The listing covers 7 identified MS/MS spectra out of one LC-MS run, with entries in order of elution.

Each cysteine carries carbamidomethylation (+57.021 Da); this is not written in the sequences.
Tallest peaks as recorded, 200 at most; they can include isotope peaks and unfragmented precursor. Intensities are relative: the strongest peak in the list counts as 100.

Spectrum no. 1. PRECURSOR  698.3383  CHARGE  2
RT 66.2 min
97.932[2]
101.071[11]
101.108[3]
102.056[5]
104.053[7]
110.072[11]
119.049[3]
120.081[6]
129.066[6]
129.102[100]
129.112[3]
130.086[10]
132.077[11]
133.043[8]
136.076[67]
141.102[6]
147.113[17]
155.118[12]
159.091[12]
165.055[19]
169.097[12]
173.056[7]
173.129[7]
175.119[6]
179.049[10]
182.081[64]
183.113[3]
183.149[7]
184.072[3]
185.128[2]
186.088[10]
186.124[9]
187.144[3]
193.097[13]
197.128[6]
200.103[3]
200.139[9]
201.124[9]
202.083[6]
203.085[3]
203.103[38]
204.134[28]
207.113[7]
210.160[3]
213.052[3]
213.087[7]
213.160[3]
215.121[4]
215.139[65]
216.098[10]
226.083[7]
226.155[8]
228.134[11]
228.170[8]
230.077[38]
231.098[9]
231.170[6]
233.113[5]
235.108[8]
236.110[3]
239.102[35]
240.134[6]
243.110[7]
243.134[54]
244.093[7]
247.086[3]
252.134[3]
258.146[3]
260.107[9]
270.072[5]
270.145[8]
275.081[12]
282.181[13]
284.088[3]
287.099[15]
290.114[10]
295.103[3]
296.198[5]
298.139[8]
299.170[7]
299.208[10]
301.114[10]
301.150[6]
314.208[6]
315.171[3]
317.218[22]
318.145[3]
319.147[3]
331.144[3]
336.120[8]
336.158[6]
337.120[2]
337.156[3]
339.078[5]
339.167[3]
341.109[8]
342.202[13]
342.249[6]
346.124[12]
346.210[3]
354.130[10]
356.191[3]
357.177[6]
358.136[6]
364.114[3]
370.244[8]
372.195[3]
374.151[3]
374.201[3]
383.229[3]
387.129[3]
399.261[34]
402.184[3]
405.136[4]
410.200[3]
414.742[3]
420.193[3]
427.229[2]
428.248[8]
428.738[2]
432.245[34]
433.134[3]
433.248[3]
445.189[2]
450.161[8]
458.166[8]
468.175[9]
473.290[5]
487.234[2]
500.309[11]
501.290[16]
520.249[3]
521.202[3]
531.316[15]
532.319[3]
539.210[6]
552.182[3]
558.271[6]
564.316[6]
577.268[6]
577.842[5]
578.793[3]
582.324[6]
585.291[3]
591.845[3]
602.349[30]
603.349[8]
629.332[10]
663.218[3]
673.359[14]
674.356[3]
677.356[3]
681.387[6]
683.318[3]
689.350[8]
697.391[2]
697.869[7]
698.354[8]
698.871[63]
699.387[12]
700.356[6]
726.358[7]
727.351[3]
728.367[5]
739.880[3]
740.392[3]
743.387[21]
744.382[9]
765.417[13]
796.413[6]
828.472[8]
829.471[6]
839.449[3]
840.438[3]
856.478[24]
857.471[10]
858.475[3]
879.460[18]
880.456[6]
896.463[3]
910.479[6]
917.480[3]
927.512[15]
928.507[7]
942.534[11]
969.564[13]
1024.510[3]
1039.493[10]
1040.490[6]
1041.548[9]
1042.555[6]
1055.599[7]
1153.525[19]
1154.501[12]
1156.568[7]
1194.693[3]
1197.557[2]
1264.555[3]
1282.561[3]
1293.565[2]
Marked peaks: 147.113 [y1 +K]; 204.134 [y2 +G]; 317.218 [y3 +L]; 432.245 [y4 +D]; 531.316 [y5 +V]; 602.349 [y6 +A]; 765.417 [y7 +Y]; 879.460 [y8 +N]; 1039.493 [y9 +C]; 520.249 [y9++]; 1153.525 [y10 +N]; 577.268 [y10++]; 1282.561 [y11 +E]; 243.134 [b2 +IE]; 357.177 [b3 +N]; 129.102 [y1-H2O]; 130.086 [y1-NH3]; 186.124 [y2-H2O]; 299.208 [y3-H2O]; 374.201 [y7-H2O++]; 1264.555 [y11-H2O]; 339.167 [b3-H2O]; 215.139 [a2]; 101.108 [imm. K]; 102.056 [imm. E]; 133.043 [imm. C(cam)]; 136.076 [imm. Y]; 433.248 [y4 iso1]; 532.319 [y5 iso1]; 603.349 [y6 iso1]; 880.456 [y8 iso1]; 1040.490 [y9 iso1]
Putative IDs:
1. IENCNYAVDLGK | 90%
Modified residues: only the fixed ones | Bonds covered: 11 of 11

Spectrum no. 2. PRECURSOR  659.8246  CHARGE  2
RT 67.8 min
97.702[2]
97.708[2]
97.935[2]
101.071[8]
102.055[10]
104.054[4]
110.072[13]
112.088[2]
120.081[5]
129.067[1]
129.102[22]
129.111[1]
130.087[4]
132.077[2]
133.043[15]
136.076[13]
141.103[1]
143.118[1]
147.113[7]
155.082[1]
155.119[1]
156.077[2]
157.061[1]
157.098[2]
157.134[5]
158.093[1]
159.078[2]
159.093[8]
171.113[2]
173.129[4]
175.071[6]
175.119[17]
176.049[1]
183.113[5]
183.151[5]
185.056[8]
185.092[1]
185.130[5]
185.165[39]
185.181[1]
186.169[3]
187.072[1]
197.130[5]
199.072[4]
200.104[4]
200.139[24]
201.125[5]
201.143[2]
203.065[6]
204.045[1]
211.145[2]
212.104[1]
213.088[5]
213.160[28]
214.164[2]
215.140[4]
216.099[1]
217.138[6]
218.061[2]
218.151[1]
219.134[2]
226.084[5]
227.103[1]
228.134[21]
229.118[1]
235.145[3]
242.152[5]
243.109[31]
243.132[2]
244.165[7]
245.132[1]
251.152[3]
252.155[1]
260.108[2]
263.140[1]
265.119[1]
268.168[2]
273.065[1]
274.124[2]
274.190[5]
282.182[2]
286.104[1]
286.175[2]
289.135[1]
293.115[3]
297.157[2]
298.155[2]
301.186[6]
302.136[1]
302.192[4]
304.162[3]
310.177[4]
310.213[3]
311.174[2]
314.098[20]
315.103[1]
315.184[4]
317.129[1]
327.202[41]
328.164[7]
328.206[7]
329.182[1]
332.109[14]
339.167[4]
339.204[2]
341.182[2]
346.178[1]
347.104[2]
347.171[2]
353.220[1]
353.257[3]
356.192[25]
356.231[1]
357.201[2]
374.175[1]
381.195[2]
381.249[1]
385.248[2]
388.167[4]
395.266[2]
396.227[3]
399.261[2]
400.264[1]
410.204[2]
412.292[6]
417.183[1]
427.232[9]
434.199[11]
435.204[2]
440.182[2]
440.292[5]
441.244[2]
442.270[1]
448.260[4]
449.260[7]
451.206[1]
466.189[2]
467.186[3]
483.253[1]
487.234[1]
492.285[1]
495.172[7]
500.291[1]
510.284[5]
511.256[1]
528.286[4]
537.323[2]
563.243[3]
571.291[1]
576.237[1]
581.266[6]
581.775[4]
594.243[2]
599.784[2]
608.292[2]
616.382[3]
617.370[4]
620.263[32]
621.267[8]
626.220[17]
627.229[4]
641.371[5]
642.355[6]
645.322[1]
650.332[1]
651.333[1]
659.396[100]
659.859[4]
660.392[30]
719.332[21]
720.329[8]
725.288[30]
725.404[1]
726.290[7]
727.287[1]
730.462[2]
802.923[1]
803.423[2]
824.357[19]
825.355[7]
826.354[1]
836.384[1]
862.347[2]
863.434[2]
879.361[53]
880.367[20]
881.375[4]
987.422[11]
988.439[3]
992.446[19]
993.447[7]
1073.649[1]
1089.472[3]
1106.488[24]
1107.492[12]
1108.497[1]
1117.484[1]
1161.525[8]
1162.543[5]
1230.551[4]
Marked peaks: 175.119 [y1 +R]; 347.171 [y3 +GD]; 434.199 [y4 +S]; 563.243 [y5 +E]; 620.263 [y6 +G]; 719.332 [y7 +V]; 879.361 [y8 +C]; 440.182 [y8++]; 992.446 [y9 +I]; 1106.488 [y10 +N]; 213.160 [b2 +VL]; 327.202 [b3 +N]; 158.093 [y1-NH3]; 1089.472 [y10-NH3]; 310.177 [b3-NH3]; 185.165 [a2]; 317.129 [internal CVG]; 388.167 [internal NIC]; 487.234 [internal NICV]; 102.055 [imm. E]; 112.088 [imm. R-NH3]; 133.043 [imm. C(cam)]; 186.169 [a2 iso1]; 214.164 [b2 iso1]; 328.206 [b3 iso1]; 435.204 [y4 iso1]; 621.267 [y6 iso1]; 720.329 [y7 iso1]; 880.367 [y8 iso1]; 881.375 [y8 iso2]; 993.447 [y9 iso1]; 1107.492 [y10 iso1]; 1108.497 [y10 iso2]
Putative IDs:
1. VLNICVGESGDR | 99%
Modified residues: only the fixed ones | Bonds covered: 9 of 11

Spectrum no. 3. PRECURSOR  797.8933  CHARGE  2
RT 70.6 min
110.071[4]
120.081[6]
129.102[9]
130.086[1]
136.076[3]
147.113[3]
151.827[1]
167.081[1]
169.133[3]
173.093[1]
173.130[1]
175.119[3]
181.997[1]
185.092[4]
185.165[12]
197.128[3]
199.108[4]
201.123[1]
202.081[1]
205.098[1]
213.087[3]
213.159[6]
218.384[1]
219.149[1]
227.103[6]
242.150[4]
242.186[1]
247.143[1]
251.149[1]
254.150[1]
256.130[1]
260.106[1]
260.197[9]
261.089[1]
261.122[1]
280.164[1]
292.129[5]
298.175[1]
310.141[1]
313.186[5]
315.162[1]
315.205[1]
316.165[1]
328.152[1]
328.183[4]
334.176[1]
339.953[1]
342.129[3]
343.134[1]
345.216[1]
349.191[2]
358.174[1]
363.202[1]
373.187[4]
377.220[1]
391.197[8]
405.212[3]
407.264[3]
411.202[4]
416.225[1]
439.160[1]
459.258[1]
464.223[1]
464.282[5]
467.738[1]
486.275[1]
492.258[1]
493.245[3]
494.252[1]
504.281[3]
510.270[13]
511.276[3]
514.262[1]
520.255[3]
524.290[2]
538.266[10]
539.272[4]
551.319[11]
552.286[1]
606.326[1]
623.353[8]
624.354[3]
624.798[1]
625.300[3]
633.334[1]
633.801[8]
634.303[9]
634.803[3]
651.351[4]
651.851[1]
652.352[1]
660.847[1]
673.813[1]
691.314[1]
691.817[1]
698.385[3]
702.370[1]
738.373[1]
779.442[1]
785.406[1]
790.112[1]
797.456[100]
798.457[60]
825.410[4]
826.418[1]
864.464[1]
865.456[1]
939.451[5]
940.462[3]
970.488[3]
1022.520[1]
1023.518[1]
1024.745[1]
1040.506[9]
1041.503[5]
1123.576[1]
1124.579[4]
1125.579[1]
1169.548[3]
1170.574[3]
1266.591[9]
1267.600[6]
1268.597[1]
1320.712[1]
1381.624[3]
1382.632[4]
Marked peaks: 175.119 [y1 +R]; 510.270 [y4 +ATY]; 623.353 [y5 +I]; 738.373 [y6 +D]; 825.410 [y7 +S]; 939.451 [y8 +N]; 1040.506 [y9 +T]; 1169.548 [y10 +E]; 1266.591 [y11 +P]; 633.801 [y11++]; 1381.624 [y12 +D]; 691.314 [y12++]; 213.159 [b2 +LV]; 328.183 [b3 +D]; 492.258 [y4-H2O]; 493.245 [y4-NH3]; 606.326 [y5-NH3]; 624.798 [y11-H2O++]; 185.165 [a2]; 310.141 [internal PET-H2O]; 328.152 [internal PET]; 342.129 [internal DPE]; 136.076 [imm. Y]; 343.134 [internal DPE iso1]; 494.252 [y4-NH3 iso1]; 511.276 [y4 iso1]; 624.354 [y5 iso1]; 625.300 [y11-H2O++ iso1]; 634.303 [y11++ iso1]; 634.803 [y11++ iso2]; 691.817 [y12++ iso1]; 826.418 [y7 iso1]; 940.462 [y8 iso1]; 1041.503 [y9 iso1]; 1267.600 [y11 iso1]; 1268.597 [y11 iso2]; 1382.632 [y12 iso1]
Putative IDs:
1. LVDPETNSDIATYR selected as M+1 | 99%
Modified residues: none | Bonds covered: 10 of 13

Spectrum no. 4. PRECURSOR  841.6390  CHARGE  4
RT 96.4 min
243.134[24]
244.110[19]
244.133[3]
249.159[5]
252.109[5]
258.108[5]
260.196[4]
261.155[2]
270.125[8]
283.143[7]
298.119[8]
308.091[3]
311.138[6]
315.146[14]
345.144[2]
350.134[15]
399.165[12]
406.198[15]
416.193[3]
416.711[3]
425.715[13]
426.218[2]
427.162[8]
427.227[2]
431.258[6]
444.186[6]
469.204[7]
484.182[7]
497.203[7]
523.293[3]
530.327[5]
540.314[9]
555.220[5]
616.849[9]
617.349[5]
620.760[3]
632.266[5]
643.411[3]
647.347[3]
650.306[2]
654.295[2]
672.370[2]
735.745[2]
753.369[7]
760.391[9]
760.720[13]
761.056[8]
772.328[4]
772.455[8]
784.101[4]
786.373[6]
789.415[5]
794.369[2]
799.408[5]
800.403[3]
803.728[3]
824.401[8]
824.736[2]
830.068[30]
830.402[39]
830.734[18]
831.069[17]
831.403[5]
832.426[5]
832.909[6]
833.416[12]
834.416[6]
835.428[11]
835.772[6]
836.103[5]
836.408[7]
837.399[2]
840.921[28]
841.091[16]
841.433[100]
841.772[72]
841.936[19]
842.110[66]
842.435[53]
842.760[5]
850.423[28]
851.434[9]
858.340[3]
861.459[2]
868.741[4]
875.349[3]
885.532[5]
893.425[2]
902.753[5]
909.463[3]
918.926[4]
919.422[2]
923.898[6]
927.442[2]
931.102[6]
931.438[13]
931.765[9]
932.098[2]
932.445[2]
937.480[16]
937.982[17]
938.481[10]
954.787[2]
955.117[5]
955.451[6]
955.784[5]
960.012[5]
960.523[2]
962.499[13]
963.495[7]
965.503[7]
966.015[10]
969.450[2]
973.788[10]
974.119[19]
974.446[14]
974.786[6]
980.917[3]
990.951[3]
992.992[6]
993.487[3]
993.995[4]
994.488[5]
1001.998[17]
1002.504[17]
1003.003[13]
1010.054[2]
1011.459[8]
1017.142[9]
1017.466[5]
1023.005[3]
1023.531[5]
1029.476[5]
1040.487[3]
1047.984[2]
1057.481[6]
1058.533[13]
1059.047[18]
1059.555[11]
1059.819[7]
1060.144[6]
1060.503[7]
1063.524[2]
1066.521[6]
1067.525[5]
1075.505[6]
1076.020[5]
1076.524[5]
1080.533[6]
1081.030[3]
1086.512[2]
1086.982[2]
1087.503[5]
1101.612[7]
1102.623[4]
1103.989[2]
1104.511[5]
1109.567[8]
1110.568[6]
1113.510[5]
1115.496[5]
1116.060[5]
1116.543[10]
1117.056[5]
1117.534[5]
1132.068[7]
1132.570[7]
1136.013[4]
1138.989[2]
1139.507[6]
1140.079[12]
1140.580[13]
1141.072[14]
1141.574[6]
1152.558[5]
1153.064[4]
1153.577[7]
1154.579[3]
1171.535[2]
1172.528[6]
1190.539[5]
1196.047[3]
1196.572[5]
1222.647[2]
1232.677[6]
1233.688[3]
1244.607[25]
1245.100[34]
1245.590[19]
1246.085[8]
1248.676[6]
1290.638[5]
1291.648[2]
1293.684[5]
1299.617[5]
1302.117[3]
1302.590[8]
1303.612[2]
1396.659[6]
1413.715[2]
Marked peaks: 431.258 [y4]; 530.327 [y5 +V]; 643.411 [y6 +I]; 772.455 [y7 +E]; 885.532 [y8 +I]; 1101.612 [y10 +SE]; 1248.676 [y11 +F]; 965.503 [y17++]; 1023.005 [y18++ +D]; 1080.533 [y19++ +D]; 1116.060 [y20++ +A]; 1244.607 [y22++ +PC]; 830.068 [y22+++]; 1302.117 [y23++ +D]; 931.102 [y25+++ +ST]; 954.787 [y26+++ +A]; 973.788 [y27+++ +G]; 1040.487 [y29+++ +AE]; 244.110 [b2 +WG]; 315.146 [b3 +A]; 444.186 [b4 +E]; 875.349 [b9]; 416.193 [a4]; 258.108 [internal GAE]; 830.402 [y22+++ iso1]; 830.734 [y22+++ iso2]; 831.069 [y22+++ iso3]; 931.438 [y25+++ iso1]; 931.765 [y25+++ iso2]; 932.098 [y25+++ iso3]; 955.117 [y26+++ iso1]; 955.451 [y26+++ iso2]; 955.784 [y26+++ iso3]; 974.119 [y27+++ iso1]; 974.446 [y27+++ iso2]; 974.786 [y27+++ iso3]; 1081.030 [y19++ iso1]; 1102.623 [y10 iso1]; 1245.100 [y22++ iso1]
Putative IDs:
1. WGAEGASTDPCADDYRGPHAFSEIEIVNVAK selected as M+1 | 90%
Modified residues: only the fixed ones | Bonds covered: 18 of 30

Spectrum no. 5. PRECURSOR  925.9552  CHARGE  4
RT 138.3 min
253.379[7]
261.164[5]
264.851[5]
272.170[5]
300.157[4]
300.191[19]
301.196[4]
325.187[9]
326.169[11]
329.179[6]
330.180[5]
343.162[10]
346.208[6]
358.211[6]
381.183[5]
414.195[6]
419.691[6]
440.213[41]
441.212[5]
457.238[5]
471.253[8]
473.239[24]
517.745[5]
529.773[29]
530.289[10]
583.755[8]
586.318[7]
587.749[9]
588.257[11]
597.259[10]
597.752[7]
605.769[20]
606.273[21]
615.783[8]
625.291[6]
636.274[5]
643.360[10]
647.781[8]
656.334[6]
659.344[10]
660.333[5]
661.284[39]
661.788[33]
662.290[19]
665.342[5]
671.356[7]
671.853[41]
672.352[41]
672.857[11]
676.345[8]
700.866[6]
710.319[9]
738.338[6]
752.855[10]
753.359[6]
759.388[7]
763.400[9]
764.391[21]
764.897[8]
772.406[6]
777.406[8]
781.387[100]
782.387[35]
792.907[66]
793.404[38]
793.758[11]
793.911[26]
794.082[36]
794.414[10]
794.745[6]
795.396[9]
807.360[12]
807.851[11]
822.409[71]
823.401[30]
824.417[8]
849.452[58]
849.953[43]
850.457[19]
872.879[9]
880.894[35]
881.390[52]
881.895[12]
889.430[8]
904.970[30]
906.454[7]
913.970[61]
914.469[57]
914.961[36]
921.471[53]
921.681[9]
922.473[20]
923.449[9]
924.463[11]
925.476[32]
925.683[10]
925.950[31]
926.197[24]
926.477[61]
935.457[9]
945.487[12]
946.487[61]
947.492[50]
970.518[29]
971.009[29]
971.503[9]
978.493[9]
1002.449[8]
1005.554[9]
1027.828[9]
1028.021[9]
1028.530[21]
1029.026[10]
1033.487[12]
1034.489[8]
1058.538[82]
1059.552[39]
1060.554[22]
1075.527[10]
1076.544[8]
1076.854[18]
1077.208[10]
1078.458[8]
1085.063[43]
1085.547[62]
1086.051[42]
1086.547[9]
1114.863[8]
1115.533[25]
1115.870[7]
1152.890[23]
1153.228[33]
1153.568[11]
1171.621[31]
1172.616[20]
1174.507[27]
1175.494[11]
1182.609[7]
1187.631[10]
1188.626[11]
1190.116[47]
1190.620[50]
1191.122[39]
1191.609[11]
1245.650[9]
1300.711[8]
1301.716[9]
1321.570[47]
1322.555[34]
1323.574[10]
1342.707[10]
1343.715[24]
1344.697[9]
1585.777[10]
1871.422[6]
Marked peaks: 346.208 [y3 +QAK]; 659.344 [y6 +NAQ]; 822.409 [y7 +Y]; 921.471 [y8 +V]; 1058.538 [y9 +H]; 529.773 [y9++]; 1171.621 [y10 +L]; 586.318 [y10++]; 764.391 [y14++]; 792.907 [y15++ +G]; 849.452 [y16++ +L]; 913.970 [y17++ +E]; 970.518 [y18++ +I]; 1028.021 [y19++ +D]; 1085.063 [y20++ +N]; 1190.116 [y22++ +PL]; 793.758 [y22+++]; 935.457 [y25+++ +HCQ]; 978.493 [y26+++ +E]; 1076.544 [y28+++ +FF]; 1114.863 [y29+++ +D]; 358.211 [b3 +FPI]; 473.239 [b4 +D]; 1033.487 [b8]; 597.259 [b9++ +C]; 1321.570 [b10 +Q]; 661.284 [b10++]; 880.894 [b14++]; 1115.533 [b19++]; 329.179 [y3-NH3]; 457.238 [y4-NH3]; 904.970 [y17-H2O++]; 1245.650 [y23-NH3++]; 1175.494 [b9-H2O]; 588.257 [b9-H2O++]; 300.157 [internal ELG]; 325.187 [internal PLN]; 326.169 [internal PID]; 343.162 [internal LND]; 440.213 [internal PLND]; 661.788 [b10++ iso1]; 662.290 [b10++ iso2]; 764.897 [y14++ iso1]; 793.404 [y15++ iso1]; 793.911 [y15++ iso2]; 794.414 [y15++ iso3]; 849.953 [y16++ iso1]; 850.457 [y16++ iso2]; 881.390 [b14++ iso1]; 881.895 [b14++ iso2]; 914.469 [y17++ iso1]; 922.473 [y8 iso1]; 1028.530 [y19++ iso1]; 1029.026 [y19++ iso2]; 1034.489 [b8 iso1]; 1172.616 [y10 iso1]; 1190.620 [y22++ iso1]; 1191.122 [y22++ iso2]
Putative IDs:
1. FPIDFFEHCQPLNDIELGGADLLHVYNAQQAK selected as M+1 | 99%
Modified residues: only the fixed ones | Bonds covered: 21 of 31

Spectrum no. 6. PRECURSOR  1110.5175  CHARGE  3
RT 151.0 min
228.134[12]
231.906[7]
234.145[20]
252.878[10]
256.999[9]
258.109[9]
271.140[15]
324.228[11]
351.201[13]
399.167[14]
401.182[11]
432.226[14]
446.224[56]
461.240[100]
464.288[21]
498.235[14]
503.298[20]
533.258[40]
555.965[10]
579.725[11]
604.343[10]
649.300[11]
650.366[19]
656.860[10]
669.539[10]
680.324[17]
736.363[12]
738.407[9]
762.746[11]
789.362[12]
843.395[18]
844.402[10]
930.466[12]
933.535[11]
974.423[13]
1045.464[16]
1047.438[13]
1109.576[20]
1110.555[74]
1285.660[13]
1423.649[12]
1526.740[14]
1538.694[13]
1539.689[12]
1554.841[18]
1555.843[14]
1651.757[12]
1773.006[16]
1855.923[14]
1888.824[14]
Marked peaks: 234.145 [y2 +SK]; 446.224 [y4 +PD]; 533.258 [y5 +S]; 680.324 [y6 +F]; 843.395 [y7 +Y]; 974.423 [y8 +M]; 1045.464 [y9 +A]; 1651.757 [y14]; 432.226 [b4]; 271.140 [internal NGV]; 399.167 [internal PDW]; 401.182 [internal DWV]; 498.235 [internal VPDW]; 789.362 [internal PDWVYQ]; 844.402 [y7 iso1]
Putative IDs:
1. IFNGVPDWVYQEEVLNTDYAMYFSPDSK selected as M+2 | 90%
Modified residues: none | Bonds covered: 9 of 27

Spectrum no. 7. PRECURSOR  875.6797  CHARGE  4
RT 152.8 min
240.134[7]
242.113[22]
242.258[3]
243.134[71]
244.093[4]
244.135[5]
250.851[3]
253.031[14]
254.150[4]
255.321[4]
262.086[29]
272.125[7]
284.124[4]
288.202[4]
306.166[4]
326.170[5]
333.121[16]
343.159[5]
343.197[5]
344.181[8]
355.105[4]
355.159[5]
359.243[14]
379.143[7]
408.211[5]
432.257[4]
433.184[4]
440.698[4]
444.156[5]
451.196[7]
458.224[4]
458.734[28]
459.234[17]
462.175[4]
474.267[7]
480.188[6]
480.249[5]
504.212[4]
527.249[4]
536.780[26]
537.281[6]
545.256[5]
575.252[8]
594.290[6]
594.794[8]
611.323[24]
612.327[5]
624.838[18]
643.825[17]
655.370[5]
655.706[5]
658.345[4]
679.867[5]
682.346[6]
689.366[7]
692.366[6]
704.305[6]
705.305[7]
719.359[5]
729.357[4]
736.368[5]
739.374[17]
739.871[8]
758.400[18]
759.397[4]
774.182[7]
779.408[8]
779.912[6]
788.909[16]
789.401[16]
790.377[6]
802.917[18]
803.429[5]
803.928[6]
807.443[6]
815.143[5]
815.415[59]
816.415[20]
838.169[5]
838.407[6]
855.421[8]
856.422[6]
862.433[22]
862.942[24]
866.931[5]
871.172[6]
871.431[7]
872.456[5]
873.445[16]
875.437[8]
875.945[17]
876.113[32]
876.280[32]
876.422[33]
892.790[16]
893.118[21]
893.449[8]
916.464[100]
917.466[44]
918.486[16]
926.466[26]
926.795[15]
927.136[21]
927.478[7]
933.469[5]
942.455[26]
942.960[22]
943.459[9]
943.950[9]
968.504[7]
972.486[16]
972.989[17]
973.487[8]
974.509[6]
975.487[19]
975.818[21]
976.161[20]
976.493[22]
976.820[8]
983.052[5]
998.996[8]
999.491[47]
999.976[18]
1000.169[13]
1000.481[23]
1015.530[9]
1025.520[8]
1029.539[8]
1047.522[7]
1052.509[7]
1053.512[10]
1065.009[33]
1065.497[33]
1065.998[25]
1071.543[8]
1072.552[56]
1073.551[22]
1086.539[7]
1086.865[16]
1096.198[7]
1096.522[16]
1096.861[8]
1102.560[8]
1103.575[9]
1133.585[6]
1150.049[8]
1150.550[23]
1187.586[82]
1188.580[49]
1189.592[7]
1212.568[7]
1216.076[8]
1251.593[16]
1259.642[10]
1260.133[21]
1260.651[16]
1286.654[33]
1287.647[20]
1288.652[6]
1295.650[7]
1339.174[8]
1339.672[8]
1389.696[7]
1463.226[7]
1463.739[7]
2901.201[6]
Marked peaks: 288.202 [y2 +IR]; 359.243 [y3 +A]; 474.267 [y4 +D]; 611.323 [y5 +H]; 306.166 [y5++]; 758.400 [y6 +F]; 815.415 [y7 +G]; 408.211 [y7++]; 916.464 [y8 +T]; 458.734 [y8++]; 1015.530 [y9 +V]; 1072.552 [y10 +G]; 536.780 [y10++]; 1187.586 [y11 +D]; 594.290 [y11++]; 1286.654 [y12 +V]; 643.825 [y12++]; 779.408 [y15++ +ASL]; 972.486 [y18++ +KEE]; 1102.560 [y20++ +FI]; 1260.133 [y22++ +WQ(+0.98)]; 1295.650 [y23++ +A]; 1339.174 [y24++ +S]; 1389.696 [y25++ +T]; 1463.226 [y26++ +F]; 999.491 [y27+++ +A]; 1086.539 [y29+++ +TC]; 815.143 [y29++++]; 243.134 [b2 +LE]; 344.181 [b3 +T]; 504.212 [b4 +C]; 575.252 [b5 +A]; 1251.593 [y22-NH3++]; 326.170 [b3-H2O]; 704.305 [b6-H2O]; 871.172 [p-H2O++++]; 871.431 [p-NH3++++]; 262.086 [internal TC]; 272.125 [internal VDG]; 333.121 [internal TCA]; 379.143 [internal CAF]; 458.224 [internal KEEA]; 480.188 [internal TCAF]; 244.135 [b2 iso1]; 459.234 [y8++ iso1]; 537.281 [y10++ iso1]; 594.794 [y11++ iso1]; 612.327 [y5 iso1]; 759.397 [y6 iso1]; 779.912 [y15++ iso1]; 816.415 [y7 iso1]; 917.466 [y8 iso1]; 972.989 [y18++ iso1]; 973.487 [y18++ iso2]; 1073.551 [y10 iso1]; 1086.865 [y29+++ iso1]; 1188.580 [y11 iso1]; 1189.592 [y11 iso2]; 1287.647 [y12 iso1]; 1288.652 [y12 iso2]; 1339.672 [y24++ iso1]; 1463.739 [y26++ iso1]
Putative IDs:
1. LETCAFTSAWQ(+0.98)FIKEEASLVDGVTGFHDAIR | 90%
2. LETCAFTSAWQFIKEEASLVDGVTGFHDAIR selected as M+1 | 5%
The 1 Da shift has two readings: isotope or deamidation.
Modified residues: deamidation on Q11 | Bonds covered: 22 of 30

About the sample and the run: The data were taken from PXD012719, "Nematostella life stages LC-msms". Taxonomy: Nematostella vectensis. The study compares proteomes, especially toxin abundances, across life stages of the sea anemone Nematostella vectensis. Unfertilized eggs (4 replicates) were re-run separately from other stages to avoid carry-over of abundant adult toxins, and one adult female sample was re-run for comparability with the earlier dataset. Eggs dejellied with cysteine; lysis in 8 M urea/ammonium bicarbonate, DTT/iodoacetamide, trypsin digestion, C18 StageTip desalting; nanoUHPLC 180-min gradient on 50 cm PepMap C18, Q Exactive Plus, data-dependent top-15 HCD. Enzymatic digestion was performed using trypsin. These are HCD spectra.